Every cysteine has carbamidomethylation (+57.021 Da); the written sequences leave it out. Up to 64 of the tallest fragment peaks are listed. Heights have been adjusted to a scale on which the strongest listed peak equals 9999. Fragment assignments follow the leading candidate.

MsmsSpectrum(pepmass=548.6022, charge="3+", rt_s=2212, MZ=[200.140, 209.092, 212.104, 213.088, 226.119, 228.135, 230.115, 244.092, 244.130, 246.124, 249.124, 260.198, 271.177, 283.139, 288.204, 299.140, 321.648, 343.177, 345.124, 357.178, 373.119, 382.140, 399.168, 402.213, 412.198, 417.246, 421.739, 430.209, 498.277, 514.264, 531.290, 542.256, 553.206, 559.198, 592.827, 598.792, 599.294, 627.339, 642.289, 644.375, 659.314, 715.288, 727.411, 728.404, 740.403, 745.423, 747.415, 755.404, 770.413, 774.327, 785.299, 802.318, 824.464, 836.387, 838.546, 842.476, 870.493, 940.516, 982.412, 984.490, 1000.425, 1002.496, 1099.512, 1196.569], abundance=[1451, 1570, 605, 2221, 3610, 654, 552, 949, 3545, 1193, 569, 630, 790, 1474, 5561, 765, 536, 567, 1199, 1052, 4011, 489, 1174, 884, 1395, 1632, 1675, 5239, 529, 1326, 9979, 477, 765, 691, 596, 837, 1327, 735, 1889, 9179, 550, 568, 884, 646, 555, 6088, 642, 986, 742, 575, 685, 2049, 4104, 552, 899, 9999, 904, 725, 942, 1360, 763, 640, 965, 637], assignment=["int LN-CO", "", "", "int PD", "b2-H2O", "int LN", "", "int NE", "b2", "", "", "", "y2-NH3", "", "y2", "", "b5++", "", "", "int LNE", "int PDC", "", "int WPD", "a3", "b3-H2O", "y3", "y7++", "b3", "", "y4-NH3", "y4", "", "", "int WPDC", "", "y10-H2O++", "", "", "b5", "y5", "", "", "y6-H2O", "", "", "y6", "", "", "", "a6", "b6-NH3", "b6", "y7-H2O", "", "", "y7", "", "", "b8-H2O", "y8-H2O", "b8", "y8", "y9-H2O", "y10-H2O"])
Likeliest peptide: DKWPDCPTLNEIR - 0.99
PTMs: only the fixed ones
Elemental formula: C71H110N20O23S
Theoretical neutral mass: 1642.7773 Da
Bond coverage: 9 of 12
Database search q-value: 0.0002
Protein: Cathepsin B (LOC113510551, A0A6J1WHG0)
Protein's organism: Galleria mellonella
Order taken from the database: D1-K2, P4-D5, I12-R13

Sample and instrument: The sample was prepared from Galleria mellonella. Recorded for this sample: material: saliva; time: larva; medium: beeswax. Peptides were generated by digestion with trypsin. The instrument used was Q Exactive HF.